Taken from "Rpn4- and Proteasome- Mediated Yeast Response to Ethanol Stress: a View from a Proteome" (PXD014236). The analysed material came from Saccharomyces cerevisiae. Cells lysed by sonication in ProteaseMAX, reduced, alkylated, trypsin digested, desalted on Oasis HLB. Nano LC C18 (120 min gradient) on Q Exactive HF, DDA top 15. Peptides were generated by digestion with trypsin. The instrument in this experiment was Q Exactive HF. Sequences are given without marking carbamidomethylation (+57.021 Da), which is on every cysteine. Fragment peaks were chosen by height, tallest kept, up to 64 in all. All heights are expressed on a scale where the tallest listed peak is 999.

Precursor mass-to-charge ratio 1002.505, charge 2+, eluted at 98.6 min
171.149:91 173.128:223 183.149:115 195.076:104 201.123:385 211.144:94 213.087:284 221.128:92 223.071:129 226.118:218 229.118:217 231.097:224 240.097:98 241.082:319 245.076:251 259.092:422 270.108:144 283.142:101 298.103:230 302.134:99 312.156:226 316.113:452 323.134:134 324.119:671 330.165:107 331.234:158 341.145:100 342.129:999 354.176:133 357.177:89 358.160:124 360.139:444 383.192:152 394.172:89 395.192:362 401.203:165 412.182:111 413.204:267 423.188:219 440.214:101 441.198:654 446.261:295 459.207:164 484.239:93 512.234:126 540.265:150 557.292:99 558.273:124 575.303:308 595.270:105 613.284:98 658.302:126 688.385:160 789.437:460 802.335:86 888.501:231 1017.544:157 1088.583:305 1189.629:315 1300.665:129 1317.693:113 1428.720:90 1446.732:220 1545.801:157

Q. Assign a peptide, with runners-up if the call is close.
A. EETVVEQTAEVTIEDALK
Confidence in the match: 99%
Next best: none in contention

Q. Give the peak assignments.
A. 173.128 internal TV-28, 201.123 internal TV, 229.118 internal VE, 231.097 a2, 241.082 b2-18, 245.076 internal ED, 259.092 b2, 298.103 internal EDA-18, 302.134 internal TAE, 312.156 internal ETV-18, 316.113 internal EDA, 330.165 internal ETV, 331.234 y3, 342.129 b3-18, 357.177 internal VEQ, 358.160 internal IED, 360.139 b3, 401.203 internal TAEV, 441.198 b4-18, 446.261 y4, 459.207 b4, 540.265 b5-18, 557.292 y5-18, 558.273 b5, 575.303 y5, 688.385 y6, 789.437 y7, 888.501 y8, 1017.544 y9, 1088.583 y10, 1189.629 y11, 1300.665 y12-17, 1317.693 y12, 1428.720 y13-18, 1446.732 y13, 1545.801 y14

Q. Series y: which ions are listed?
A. y3, y4, y5, y6, y7, y8, y9, y10, y11, y12, y13 and y14.